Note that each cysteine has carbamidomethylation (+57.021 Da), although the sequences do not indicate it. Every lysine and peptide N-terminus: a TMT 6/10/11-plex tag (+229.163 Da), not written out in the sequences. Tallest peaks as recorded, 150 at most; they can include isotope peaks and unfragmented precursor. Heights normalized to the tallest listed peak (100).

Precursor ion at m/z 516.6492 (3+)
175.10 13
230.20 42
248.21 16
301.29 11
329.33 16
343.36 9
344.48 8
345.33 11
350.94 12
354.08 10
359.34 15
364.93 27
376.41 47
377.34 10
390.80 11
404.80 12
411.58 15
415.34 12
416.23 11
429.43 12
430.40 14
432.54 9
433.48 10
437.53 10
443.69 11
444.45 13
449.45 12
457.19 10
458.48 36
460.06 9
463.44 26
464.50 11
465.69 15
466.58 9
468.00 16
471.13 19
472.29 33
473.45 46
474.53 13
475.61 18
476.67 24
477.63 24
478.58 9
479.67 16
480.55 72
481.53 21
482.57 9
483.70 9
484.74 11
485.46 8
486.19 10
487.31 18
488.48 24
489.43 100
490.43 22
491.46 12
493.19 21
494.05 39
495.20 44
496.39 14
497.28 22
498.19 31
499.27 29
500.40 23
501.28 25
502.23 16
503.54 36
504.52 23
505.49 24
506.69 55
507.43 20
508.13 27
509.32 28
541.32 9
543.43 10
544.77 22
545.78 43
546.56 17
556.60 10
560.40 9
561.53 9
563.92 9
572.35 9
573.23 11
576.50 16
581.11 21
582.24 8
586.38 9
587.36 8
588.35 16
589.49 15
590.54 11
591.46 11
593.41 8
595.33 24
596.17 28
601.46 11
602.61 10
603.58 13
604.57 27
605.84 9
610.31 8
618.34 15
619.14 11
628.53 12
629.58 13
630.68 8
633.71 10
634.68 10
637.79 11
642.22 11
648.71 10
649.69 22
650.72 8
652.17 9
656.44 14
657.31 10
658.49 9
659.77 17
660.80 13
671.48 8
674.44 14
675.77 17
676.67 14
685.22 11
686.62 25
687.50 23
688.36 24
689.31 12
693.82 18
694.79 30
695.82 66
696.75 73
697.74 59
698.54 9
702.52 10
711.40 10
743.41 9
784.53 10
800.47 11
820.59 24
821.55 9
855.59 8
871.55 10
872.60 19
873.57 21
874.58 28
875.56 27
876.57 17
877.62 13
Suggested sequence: not identified

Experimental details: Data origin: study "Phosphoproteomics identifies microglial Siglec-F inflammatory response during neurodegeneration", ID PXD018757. The sample comes from Mus musculus. The digestion used trypsin. Fragmentation | CID. MS2 resolution: low (0.5 m/z tolerance).